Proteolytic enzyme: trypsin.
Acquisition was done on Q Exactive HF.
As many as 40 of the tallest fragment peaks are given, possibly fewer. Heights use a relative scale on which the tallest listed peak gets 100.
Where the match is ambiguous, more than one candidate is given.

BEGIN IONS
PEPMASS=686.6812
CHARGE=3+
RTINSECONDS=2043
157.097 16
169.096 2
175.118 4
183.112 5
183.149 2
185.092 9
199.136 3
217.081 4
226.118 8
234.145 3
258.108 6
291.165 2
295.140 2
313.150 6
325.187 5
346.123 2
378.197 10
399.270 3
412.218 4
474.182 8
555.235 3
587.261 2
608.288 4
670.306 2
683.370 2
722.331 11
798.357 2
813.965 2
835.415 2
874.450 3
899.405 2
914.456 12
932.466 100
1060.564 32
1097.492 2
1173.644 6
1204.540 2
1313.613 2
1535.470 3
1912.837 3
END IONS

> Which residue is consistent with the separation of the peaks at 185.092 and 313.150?
gap=128.058; residue=glutamine (Q); residue mass=128.059

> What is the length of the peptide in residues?
The peptide is 19 residues long.

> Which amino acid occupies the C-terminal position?
K, lysine.

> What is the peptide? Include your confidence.
1) SPQVSEEQIKPLNTESGSK	0.99

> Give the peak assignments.
157.10 -> a2 | 185.09 -> b2 | 217.08 -> internal SE | 226.12 -> internal PQ | 234.15 -> y2 | 258.11 -> internal EQ | 291.17 -> y3 | 295.14 -> b3-18 | 313.15 -> b3 | 325.19 -> internal PQV | 346.12 -> internal SEE | 378.20 -> y4 | 412.22 -> b4 | 474.18 -> internal SEEQ | 608.29 -> y6 | 670.31 -> internal PQVSEE | 722.33 -> y7 | 835.42 -> y8 | 914.46 -> y9-18 | 932.47 -> y9 | 1060.56 -> y10 | 1173.64 -> y11

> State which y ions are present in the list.
y2, y3, y4, y6, y7, y8, y9, y10 and y11.